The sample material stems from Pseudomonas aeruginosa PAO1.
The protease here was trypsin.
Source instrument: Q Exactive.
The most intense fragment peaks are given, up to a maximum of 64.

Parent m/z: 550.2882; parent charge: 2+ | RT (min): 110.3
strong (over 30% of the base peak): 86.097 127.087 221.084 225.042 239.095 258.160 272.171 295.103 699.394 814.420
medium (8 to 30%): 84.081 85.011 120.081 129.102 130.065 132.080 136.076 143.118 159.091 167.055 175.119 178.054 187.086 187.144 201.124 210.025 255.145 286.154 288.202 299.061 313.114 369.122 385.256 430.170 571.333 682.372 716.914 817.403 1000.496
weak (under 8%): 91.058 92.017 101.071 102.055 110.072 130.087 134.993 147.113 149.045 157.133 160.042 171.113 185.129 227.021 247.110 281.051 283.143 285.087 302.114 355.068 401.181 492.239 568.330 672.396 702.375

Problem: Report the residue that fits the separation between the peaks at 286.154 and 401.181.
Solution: Measured gap 115.027 versus residue mass 115.027: a match to aspartate (D).

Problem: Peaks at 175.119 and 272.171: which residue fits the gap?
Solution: The gap equals 97.052 and corresponds to proline (P), which has a residue mass of 97.053.

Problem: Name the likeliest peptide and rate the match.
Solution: VWDQWLPR (0.99)

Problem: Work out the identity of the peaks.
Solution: {"814.420": "y6", "86.097": "Imm-L/I", "272.171": "y2", "699.394": "y5", "258.160": "a2", "286.154": "b2", "159.091": "Imm-W", "571.333": "y4", "385.256": "y3", "175.119": "y1", "1000.496": "y7", "682.372": "y5-NH3", "430.170": "int. WDQ", "255.145": "y2-NH3", "492.239": "y7-NH3++", "401.181": "b3", "101.071": "Imm-Q"}

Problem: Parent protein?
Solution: RidA family protein (PA5303, Q9HTQ1), residues 81 to 88.

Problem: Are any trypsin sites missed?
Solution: There are none.

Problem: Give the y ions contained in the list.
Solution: y1, y2, y3, y4, y5, y6 and y7.

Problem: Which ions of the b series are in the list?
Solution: b2 and b3.